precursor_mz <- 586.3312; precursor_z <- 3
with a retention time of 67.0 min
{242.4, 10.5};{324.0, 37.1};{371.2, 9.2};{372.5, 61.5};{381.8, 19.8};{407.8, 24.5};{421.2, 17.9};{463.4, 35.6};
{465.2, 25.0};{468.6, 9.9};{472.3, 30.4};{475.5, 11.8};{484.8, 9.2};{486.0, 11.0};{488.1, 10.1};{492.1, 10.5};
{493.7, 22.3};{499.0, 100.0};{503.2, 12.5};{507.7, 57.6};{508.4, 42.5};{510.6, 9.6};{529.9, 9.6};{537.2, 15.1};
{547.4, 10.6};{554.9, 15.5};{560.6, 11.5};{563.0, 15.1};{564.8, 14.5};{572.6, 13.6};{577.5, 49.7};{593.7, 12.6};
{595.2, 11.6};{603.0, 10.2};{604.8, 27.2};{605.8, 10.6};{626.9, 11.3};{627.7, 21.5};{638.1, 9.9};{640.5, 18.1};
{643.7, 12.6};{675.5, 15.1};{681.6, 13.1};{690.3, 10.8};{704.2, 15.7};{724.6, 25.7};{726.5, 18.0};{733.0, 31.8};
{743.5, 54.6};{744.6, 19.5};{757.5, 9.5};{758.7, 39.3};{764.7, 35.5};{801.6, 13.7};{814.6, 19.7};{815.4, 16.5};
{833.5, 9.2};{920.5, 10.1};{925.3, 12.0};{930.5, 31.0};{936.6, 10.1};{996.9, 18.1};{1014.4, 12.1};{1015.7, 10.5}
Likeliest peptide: SGLDVMPNISDVLLRK
How sure: speculative, 30%
Observed mass: 1755.972 Da
Fragment matches:
{242.4, 10.5} [?];{324.0, 37.1} [?];{371.2, 9.2} [?];{372.5, 61.5} [y(6)²⁺];{381.8, 19.8} [?];{407.8, 24.5} [b(8)²⁺];{421.2, 17.9} [?];{463.4, 35.6} [?];
{465.2, 25.0} [?];{468.6, 9.9} [?];{472.3, 30.4} [b(5) or y(8)²⁺];{475.5, 11.8} [?];{484.8, 9.2} [?];{486.0, 11.0} [?];{488.1, 10.1} [?];{492.1, 10.5} [?];
{493.7, 22.3} [?];{499.0, 100.0} [b(10)-H2O²⁺];{503.2, 12.5} [?];{507.7, 57.6} [b(10)²⁺];{508.4, 42.5} [?];{510.6, 9.6} [?];{529.9, 9.6} [?];{537.2, 15.1} [?];
{547.4, 10.6} [?];{554.9, 15.5} [?];{560.6, 11.5} [?];{563.0, 15.1} [?];{564.8, 14.5} [?];{572.6, 13.6} [?];{577.5, 49.7} [?];{593.7, 12.6} [?];
{595.2, 11.6} [?];{603.0, 10.2} [?];{604.8, 27.2} [?];{605.8, 10.6} [?];{626.9, 11.3} [?];{627.7, 21.5} [?];{638.1, 9.9} [?];{640.5, 18.1} [?];
{643.7, 12.6} [y(11)²⁺];{675.5, 15.1} [?];{681.6, 13.1} [?];{690.3, 10.8} [?];{704.2, 15.7} [?];{724.6, 25.7} [?];{726.5, 18.0} [y(6)-NH3];{733.0, 31.8} [?];
{743.5, 54.6} [y(6)];{744.6, 19.5} [y(6) isotope];{757.5, 9.5} [?];{758.7, 39.3} [?];{764.7, 35.5} [?];{801.6, 13.7} [?];{814.6, 19.7} [b(8)];{815.4, 16.5} [?];
{833.5, 9.2} [?];{920.5, 10.1} [?];{925.3, 12.0} [?];{930.5, 31.0} [?];{936.6, 10.1} [?];{996.9, 18.1} [?];{1014.4, 12.1} [?];{1015.7, 10.5} [?]

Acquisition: organism=Homo sapiens. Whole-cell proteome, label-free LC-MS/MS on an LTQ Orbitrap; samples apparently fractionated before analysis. Conditions of this sample: strain: ABC-1; material: cells; health: lung adenocarcinoma. Digest: trypsin. Fragment spectra were generated by CID and measured on LTQ Orbitrap. Low-resolution MS/MS; allow 0.5 m/z on fragment masses.